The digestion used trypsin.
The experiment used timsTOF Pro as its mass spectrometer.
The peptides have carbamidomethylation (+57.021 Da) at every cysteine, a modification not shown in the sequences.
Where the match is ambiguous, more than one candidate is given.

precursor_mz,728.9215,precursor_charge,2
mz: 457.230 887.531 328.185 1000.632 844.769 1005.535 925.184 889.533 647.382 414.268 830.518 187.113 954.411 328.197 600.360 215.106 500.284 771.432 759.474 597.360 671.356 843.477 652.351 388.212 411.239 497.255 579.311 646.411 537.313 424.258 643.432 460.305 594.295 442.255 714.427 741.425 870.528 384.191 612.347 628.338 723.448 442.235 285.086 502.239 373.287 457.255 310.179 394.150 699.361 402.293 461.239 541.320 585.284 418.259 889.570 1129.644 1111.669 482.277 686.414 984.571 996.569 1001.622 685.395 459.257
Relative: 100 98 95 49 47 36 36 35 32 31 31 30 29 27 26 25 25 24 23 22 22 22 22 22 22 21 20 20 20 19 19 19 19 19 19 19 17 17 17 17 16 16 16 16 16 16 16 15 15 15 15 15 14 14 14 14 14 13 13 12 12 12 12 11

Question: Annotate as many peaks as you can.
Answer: {"215.106": "b_2", "310.179": "b_3-H2O", "328.185": "b_3", "373.287": "y_3", "457.230": "b_4", "460.305": "y_4", "500.284": "int(LWSI)", "759.474": "y_6", "830.518": "y_7", "887.531": "y_8", "1000.632": "y_9", "1111.669": "y_10-H2O", "1129.644": "y_10"}

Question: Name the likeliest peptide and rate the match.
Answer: DVLEIGALWSILK (almost certain, 99%)

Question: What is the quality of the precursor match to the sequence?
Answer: m/z calculated: 728.9241. Resulting error: -3.6 ppm.

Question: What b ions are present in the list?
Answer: b2, b3 and b4.

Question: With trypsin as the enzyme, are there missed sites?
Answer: There are none.

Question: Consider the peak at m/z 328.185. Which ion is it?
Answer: At m/z 328.185: b_3, corresponding to the first 3 residues (DVL), charge 1+.